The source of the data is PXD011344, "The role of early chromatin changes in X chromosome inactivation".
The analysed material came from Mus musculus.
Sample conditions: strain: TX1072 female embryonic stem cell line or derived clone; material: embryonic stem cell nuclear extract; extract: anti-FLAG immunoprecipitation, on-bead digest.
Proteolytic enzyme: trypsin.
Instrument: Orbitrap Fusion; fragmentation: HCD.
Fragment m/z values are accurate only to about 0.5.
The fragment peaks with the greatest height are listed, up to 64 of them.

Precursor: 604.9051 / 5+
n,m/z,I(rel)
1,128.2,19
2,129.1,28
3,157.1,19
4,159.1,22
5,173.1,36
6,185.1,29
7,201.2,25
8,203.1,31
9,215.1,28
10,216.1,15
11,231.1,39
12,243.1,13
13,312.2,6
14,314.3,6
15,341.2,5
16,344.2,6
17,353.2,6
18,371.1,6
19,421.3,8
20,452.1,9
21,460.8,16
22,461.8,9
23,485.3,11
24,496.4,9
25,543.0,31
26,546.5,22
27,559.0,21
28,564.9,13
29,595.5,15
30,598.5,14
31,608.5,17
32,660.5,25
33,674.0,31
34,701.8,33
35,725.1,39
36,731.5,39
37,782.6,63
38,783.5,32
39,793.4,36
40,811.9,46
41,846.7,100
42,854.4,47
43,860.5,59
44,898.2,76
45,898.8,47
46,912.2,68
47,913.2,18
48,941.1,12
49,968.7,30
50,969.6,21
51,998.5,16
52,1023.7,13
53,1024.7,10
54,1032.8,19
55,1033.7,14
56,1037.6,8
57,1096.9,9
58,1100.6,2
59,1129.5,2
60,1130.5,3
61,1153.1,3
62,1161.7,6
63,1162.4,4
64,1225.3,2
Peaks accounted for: y1-H2O+ (157.1), a2+ (173.1), b2+ (201.2), b3-H2O+ (312.2), y3+ (421.3), y8++ (546.5), y13+++ (564.9), y14+++ (608.5), y11++ (725.1), y17+++ (731.5), y12++ (782.6), y13++ (846.7), y20+++ (860.5), y21+++ (898.2), y14++ (912.2), y22+++ (941.1), y15++ (968.7), y16-H2O++ (1023.7), y16++ (1032.8), y17++ (1096.9), y19++ (1225.3)
Best match: VTELEQEKQLMQDELDRKEEQVFR (high, 99%)
Formula: C128H210N36O46S
Calculated mass: 3019.4921 Da
Mass error: -1.0 ppm
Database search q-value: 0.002
From protein: Unconventional myosin-Va (Myo5a, Q99104)
Location: 1162-1185
Organism: Mus musculus
Observed mass: 3019.489 Da
Order not shown by the fragments: V1-T2, Q6-E7, E14-D16, R17-Q21, V22-R24